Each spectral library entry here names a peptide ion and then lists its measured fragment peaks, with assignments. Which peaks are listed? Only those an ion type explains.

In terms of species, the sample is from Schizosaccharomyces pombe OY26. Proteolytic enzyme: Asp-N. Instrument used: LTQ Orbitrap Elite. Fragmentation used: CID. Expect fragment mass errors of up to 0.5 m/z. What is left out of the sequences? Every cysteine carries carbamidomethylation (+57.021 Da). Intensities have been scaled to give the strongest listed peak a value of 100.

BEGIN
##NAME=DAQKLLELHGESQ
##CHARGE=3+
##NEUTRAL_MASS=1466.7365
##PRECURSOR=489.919
159.05 2 a(2), 186.98 4 b(2),
234.03 6 y(2), 524.95 5 b(9)++,
556.27 4 b(5), 609.27 11 b(11)-NH3++ or b(11)-H2O++,
618.04 100 b(11)++, 632.99 16 y(11)-NH3++,
641.55 11 y(11)++, 652.51 48 b(12)-H2O++,
661.63 69 b(12)++, 670.14 23 y(6),
671.12 3 y(6) isotope
END
Assignment confidence: 0.99